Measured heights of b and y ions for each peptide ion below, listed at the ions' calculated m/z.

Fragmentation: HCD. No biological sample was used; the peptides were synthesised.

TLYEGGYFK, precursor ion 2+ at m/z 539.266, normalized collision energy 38
147.113 5336 <y1+>
215.139 6445 <b2+>
294.181 9999 <y2+>
457.245 2229 <y3+>
514.266 1817 <y4+>
571.287 9047 <y5+>
700.330 5668 <y6+>
863.393 9643 <y7+>
976.477 468 <y8+>

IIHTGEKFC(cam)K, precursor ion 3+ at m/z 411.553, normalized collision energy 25
147.113 178 <y1+>
227.175 737 <b2+>
227.610 79 <y3++>
291.657 126 <y4++>
307.143 325 <y2+>
356.178 23 <y5++>
364.234 276 <b3+>
384.689 143 <y6++>
390.224 20 <b7++>
435.213 866 <y7++>
454.212 566 <y3+>
465.282 64 <b4+>
503.742 9999 <y8++>
522.303 33 <b5+>
543.774 103 <b9++>
560.284 4394 <y9++>
582.307 216 <y4+>
651.346 125 <b6+>
711.349 70 <y5+>
768.371 637 <y6+>
779.441 15 <b7+>
869.419 1194 <y7+>

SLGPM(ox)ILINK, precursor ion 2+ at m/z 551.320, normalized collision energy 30
147.113 1438 <y1+>
201.123 3320 <b2+>
258.145 920 <b3+>
261.156 2981 <y2+>
374.240 1920 <y3+>
422.752 6484 <y7++>
451.262 9999 <y8++>
487.324 2290 <y4+>
502.233 102 <b5+>
507.804 919 <y9++>
600.408 2510 <y5+>
615.317 282 <b6+>
728.401 308 <b7+>
747.443 1623 <y6+>
841.485 279 <b8+>
844.496 1794 <y7+>
901.518 7660 <y8+>

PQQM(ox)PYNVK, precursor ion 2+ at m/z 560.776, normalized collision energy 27
147.113 5937 <y1+>
226.119 9999 <b2+>
246.181 1568 <y2+>
354.177 3318 <b3+>
360.224 1348 <y3+>
448.221 773 <y7++>
501.213 4943 <b4+>
512.250 2995 <y8++>
620.340 6806 <y5+>
761.329 1031 <b6+>
767.376 2479 <y6+>
875.372 1546 <b7+>
895.434 6689 <y7+>
974.440 1421 <b8+>